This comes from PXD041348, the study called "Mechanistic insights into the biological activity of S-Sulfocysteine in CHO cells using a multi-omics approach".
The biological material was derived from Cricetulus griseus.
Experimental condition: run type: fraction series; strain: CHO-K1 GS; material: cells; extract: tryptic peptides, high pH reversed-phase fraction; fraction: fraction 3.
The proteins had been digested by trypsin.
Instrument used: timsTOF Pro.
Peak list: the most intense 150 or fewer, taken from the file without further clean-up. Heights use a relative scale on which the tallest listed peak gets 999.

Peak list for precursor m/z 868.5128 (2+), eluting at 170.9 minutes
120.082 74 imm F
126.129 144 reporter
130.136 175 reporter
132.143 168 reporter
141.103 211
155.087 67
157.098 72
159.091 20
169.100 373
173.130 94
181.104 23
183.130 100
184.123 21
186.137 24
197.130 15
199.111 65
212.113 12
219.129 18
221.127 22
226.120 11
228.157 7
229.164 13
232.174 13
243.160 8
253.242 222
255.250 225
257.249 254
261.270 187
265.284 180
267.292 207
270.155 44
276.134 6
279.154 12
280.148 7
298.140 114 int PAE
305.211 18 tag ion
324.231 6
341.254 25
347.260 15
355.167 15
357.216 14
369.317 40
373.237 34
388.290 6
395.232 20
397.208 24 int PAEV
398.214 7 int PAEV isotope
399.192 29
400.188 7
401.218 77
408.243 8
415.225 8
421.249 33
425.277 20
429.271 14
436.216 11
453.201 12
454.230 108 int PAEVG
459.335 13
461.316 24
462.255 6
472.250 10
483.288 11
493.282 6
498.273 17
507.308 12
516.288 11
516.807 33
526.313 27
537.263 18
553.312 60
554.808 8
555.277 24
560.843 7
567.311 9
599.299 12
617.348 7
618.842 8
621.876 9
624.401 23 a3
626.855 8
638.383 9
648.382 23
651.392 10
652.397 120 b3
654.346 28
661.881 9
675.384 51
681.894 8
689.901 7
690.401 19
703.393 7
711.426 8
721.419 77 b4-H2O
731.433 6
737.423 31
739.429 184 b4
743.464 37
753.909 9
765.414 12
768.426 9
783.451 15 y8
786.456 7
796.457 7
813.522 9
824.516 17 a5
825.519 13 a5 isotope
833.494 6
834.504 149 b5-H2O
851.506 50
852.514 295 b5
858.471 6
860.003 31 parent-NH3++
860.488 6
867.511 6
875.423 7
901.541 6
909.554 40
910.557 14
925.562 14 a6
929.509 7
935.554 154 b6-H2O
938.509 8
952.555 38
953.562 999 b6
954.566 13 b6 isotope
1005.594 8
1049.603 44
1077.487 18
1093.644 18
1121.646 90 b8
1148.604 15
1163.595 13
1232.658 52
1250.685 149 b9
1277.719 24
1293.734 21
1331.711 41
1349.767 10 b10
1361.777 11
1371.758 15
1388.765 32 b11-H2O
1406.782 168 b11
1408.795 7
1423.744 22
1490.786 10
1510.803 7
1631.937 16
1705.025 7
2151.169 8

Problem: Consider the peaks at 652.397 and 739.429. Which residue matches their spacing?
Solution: A gap of 87.032 fits serine (S), residue mass 87.032.

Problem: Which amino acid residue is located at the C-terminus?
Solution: V = valine.

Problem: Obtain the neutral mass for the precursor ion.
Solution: Take the m/z, subtract 1.00728, multiply what remains by 2, and you get 1735.011 Da.

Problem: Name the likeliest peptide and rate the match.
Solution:
  [+304.2071]-TFVSITPAEVGVLV (0.99)

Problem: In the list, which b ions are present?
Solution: b3, b4, b5, b6, b8, b9, b10 and b11.

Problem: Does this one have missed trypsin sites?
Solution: None.

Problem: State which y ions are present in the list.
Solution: y8.

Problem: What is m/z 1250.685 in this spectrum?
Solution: You are looking at b9 at m/z 1250.685, which corresponds to the first 9 residues (TFVSITPAE), charge 1+.